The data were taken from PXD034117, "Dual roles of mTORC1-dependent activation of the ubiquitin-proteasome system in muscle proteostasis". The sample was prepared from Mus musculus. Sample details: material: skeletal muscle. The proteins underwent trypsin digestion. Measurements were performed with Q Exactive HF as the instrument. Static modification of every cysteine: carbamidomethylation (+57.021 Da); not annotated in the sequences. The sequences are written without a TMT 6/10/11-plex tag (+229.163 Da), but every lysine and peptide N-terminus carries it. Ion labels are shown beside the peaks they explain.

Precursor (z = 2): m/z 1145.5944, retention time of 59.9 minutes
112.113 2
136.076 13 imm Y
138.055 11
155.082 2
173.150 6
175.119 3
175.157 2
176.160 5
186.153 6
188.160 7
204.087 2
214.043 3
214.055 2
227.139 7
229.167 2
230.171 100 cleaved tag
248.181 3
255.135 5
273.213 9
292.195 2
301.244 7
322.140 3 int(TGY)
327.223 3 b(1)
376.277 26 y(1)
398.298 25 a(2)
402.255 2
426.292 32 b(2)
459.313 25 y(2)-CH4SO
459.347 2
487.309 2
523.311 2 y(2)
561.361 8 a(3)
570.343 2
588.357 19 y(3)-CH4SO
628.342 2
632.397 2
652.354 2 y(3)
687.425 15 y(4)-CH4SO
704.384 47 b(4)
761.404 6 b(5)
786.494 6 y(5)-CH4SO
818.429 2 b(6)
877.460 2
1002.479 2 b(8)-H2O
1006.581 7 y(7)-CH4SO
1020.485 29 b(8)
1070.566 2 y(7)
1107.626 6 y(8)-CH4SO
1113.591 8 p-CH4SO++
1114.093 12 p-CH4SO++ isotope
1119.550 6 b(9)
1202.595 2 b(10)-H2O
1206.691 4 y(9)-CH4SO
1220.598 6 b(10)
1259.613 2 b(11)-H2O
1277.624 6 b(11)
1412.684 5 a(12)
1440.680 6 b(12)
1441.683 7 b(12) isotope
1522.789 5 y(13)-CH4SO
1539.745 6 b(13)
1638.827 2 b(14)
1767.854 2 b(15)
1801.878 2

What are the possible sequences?
PVYDGGSDVTGYVVEM[Oxidation]K - 0.99